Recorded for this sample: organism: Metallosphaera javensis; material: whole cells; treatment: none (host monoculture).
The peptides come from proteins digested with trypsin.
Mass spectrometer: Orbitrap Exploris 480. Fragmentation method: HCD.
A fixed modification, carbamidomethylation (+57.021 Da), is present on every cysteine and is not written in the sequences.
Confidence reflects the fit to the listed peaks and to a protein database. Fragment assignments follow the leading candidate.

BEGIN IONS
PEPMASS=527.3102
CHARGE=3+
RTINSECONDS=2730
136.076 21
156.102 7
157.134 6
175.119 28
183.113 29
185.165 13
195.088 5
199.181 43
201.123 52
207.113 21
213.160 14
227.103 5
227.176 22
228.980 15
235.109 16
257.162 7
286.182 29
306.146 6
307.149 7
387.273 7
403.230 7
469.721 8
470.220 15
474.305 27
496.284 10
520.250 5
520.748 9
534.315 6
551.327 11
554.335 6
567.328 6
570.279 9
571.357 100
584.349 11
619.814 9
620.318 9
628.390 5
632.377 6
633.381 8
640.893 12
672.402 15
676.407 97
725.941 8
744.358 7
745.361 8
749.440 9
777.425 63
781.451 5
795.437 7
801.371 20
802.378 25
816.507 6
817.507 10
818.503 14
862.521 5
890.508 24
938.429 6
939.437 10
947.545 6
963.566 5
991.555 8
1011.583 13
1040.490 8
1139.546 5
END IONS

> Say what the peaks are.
[(175.119, "y1"), (387.273, "y3"), (474.305, "y4"), (571.357, "y5"), (286.182, "y5^2"), (672.402, "y6"), (1011.583, "y9"), (584.349, "y10^2"), (640.893, "y11^2"), (676.407, "y12^2"), (725.941, "y13^2"), (795.437, "b7"), (257.162, "y2-NH3"), (554.335, "y5-NH3"), (632.377, "y11-NH3^2"), (551.327, "b5-H2O"), (777.425, "b7-H2O"), (890.508, "b8-H2O"), (991.555, "b9-H2O"), (496.284, "b9-H2O^2"), (201.123, "a2"), (185.165, "int. IV-CO"), (213.160, "int. IV"), (227.103, "int. PE")]

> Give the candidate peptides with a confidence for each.
EVALRPEITPSIVR (almost certain, 99%)
Likely interfering peptide: ILIVVTHGPEDLDR (3+, m/z 526.29): b2 227.176, y3 403.230, y6 744.358, y7 801.371, y8 938.429